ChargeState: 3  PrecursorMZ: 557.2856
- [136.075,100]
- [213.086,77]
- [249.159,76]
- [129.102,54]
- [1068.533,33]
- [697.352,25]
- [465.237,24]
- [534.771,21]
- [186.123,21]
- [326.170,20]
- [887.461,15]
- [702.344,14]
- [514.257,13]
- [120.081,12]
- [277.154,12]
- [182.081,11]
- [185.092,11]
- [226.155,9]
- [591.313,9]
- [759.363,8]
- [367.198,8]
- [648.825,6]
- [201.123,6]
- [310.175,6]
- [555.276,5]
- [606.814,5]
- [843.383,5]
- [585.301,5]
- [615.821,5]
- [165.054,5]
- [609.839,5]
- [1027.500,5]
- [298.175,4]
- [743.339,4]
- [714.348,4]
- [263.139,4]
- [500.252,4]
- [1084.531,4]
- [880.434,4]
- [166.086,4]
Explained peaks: 182.08 y1 +Y, 310.18 y2 +K, 367.20 y3 +G, 585.30 y5 +AF, 714.35 y6 +E, 843.38 y7 +E, 1068.53 y9 +PK, 534.77 y9^2, 591.31 y10^2 +I, 648.83 y11^2 +D, 697.35 y12^2 +P, 465.24 y12^3, 277.15 b2 +LY, 249.16 a2, 185.09 int. PD-CO, 186.12 int. GK, 213.09 int. PD, 226.16 int. PK, 326.17 int. PDI, 555.28 int. PKEEA, 702.34 int. PKEEAF, 120.08 imm(F), 136.08 imm(Y)
Assignment: LYPDIPKEEAFGKY
Confidence in the match: 0.99
Alternative assignments: -
Elemental formula: C80H116N16O23
Theoretical neutral mass: 1668.8399 Da
Backbone bonds with an ion: 10 of 13
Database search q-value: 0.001
Source protein: Signal transducer and activator of transcription 3 (STAT3, P40763)
Position in protein: 673-686
Species: Homo sapiens
Neutral mass: 1668.835 Da

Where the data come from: Source organism: Homo sapiens. Experimental condition: material: prefrontal cortex, sarkosyl-insoluble filament extract; clinical group: FTLD-TDP type C; extract: sarkosyl-insoluble, chymotrypsin digest; fraction: 4. Proteolysis: chymotrypsin. Setup: Q Exactive Plus, HCD.